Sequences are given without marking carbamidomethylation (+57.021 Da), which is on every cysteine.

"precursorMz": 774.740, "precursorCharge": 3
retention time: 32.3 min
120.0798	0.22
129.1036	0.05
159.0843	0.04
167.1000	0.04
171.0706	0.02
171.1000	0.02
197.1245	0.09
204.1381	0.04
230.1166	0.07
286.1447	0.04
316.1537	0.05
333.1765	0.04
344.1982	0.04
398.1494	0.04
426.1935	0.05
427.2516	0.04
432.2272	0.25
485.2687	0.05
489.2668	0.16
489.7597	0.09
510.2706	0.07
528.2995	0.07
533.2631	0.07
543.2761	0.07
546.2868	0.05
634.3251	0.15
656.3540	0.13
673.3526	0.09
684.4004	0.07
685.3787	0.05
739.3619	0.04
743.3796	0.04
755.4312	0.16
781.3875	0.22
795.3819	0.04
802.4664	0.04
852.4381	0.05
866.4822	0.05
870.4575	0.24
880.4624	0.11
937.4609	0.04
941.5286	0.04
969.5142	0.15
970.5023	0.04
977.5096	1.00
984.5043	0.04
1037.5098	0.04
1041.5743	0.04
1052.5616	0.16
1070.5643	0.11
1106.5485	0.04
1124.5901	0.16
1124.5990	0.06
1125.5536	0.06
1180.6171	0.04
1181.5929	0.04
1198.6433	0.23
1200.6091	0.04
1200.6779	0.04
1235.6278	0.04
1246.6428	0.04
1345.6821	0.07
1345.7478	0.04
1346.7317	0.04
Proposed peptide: GEVEKLVDVTQFPVFTTPMGK, probability 99%
Modifications: none | Elemental formula: C106H168N24O32S | Calculated mass: 2321.1977 Da | Intensity explained: 71% | Bonds covered: 14 of 20 | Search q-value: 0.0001 | Neutral mass: 2321.198 Da | Order not shown by the fragments: G1-V3, E4-K5, P18-M19, G20-K21
Fragment annotation: immonium F 120.08, y1-H2O 129.10, y2 204.14, b3 286.14, int(FPV) 344.20, y4 432.23, b9 2+ 485.27, y9 2+ 489.27, b5 543.28, y6 634.33, b6 656.35, b12 2+ 673.35, b7 755.43, y7 781.39, b8-H2O 852.44, b8 870.46, y8 880.46, a9 941.53, b9 969.51, y9 977.51, b10-H2O 1052.56, b10 1070.56, y10-H2O 1106.55, y10 1124.59, b11-H2O 1180.62, b11-NH3 1181.59, b11 1198.64, y11-NH3 1235.63, b12 1345.68

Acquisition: Sample conditions: organism: Schwanniomyces etchellsii; strain: CECT 11406; material: yeast cells. For digestion, trypsin was used. These spectra were measured on TripleTOF 6600+.